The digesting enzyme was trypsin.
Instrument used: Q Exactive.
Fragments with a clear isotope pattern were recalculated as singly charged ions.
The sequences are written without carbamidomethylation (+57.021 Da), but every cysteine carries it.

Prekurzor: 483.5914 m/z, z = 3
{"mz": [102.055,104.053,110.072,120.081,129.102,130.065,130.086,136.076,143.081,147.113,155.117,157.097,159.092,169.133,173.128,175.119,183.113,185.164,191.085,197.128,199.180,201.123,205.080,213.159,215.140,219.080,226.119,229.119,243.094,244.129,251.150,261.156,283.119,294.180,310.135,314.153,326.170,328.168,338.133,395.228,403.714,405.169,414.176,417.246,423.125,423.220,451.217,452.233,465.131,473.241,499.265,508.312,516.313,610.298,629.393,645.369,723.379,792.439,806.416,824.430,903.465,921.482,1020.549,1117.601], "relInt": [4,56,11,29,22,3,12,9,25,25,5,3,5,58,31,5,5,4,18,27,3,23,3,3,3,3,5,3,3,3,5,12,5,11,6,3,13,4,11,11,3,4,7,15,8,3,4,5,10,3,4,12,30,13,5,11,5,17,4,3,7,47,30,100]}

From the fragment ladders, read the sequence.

With a charge of 3+, the precursor at m/z 483.5914 amounts to 1447.752 Da as a neutral molecule.

y fragments, read from the C-terminus, starting with one water and one proton (19.018):
y1 147.113: +128.095 = K
y2 294.180: +147.067 = F
y3 395.228: +101.048 = T
y4 508.312: +113.084 = L/I
y5 645.369: +137.057 = H
y6 792.439: +147.070 = F
y7 921.482: +129.043 = E
y8 1020.549: +99.067 = V
y9 1117.601: +97.052 = P
Last y ion to MH+: 331.16 = residues left unassigned

Reading, N- to C-terminus: {331.16}PVEFHLTFK (unresolved stretches are given as masses). L is written for L/I.

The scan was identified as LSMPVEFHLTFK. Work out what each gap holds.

LSM weighs 331.157, for the gap of 331.16.
The peptide's calculated mass is 1447.753 Da.

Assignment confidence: 0.99
Fragment matches:
y1	147.113
y2	294.180
y3	395.228
y4	508.312
y5	645.369
y6	792.439
y7	921.482
y8	1020.549
y9	1117.601
b2	201.123
y1-H2O	129.102
y1-NH3	130.086
y7-H2O	903.465
b2-H2O	183.113
b3-H2O	314.153
a2	173.128
internal PV-CO	169.133
internal SM-CO	191.085
internal PV	197.128
internal LT	215.140
internal SM	219.080
internal VE	229.119
internal HL	251.150
internal PVE	326.170
internal MPV	328.168
internal EFH	414.176
internal PVEF	473.241
internal FHLT	499.265
internal PVEFH	610.298
internal PVEFHL	723.379
imm. E	102.055
imm. M	104.053
imm. H	110.072
imm. F	120.081